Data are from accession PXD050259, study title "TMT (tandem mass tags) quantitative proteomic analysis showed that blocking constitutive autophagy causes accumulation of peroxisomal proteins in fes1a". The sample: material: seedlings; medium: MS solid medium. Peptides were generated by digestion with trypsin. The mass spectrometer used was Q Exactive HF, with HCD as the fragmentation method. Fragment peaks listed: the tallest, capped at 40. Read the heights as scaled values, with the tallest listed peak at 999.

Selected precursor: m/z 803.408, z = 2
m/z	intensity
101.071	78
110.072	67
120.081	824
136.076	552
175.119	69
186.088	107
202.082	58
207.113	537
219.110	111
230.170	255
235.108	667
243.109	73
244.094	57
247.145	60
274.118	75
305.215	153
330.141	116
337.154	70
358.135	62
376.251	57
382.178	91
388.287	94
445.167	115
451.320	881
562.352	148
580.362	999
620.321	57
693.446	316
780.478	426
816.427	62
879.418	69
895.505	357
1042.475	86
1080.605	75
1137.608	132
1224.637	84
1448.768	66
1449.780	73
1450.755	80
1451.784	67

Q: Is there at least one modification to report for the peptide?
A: Yes. What should be reported: a TMTpro tag on K12.

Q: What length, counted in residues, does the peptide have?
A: A total of 12 residues.

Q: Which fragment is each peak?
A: 101.071 Imm-Q, 120.081 Imm-F, 136.076 Imm-Y, 186.088 int. GQ, 202.082 int. SGG, 207.113 a2, 235.108 b2, 243.109 int. GGQ, 244.094 int. QD, 305.215 whole tag, 330.141 int. SGGQ, 358.135 int. GGQD, 382.178 b3, 451.320 y1, 562.352 y2-H2O, 580.362 y2, 693.446 y3, 780.478 y4, 895.505 y5, 1137.608 y8, 1224.637 y9

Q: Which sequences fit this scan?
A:
#1 YAFSGGQDSIEK[TMTpro] [high]

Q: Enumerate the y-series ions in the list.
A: y1, y2, y3, y4, y5, y8 and y9.

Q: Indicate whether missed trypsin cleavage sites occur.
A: No site was missed.

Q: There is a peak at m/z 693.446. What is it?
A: m/z 693.446 is due to y3, that is, the last 3 residues (IEK), charge 1+.